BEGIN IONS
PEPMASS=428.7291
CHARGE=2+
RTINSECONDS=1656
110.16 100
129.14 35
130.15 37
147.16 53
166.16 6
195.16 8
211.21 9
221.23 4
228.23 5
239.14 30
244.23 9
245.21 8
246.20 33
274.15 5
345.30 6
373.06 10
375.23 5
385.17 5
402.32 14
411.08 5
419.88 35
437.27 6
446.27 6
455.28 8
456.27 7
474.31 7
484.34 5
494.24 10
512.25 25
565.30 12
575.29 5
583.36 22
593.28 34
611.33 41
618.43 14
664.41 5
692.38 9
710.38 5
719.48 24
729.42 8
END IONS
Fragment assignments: 129.14 y1-H2O, 130.15 y1-NH3, 147.16 y1, 211.21 a2, 221.23 b2-H2O, 239.14 b2, 246.20 y2, 345.30 y3, 402.32 y4, 419.88 parent-H2O++, 437.27 b4-H2O, 455.28 b4, 484.34 a5, 494.24 b5-H2O, 512.25 b5, 583.36 a6, 593.28 b6-H2O, 611.33 b6, 618.43 y6, 692.38 b7-H2O, 710.38 b7, 719.48 y7
ID: HTTDGVVK
Reliability: 99%
Calculated monoisotopic mass: 855.4450 Da
Error: -1.6 ppm
Bonds covered: 6 of 7
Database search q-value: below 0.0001
Residues whose order the peaks leave open: T3-D4

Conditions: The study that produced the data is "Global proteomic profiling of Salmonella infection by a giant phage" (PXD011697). The sample was prepared from Salmonella phage SPN3US. Conditions of this sample: material: cells; medium: M9CA medium with glucose. Proteins were cut into peptides with trypsin. Acquisition instrument: Orbitrap Fusion Lumos. Fragment tolerance: 0.5 m/z.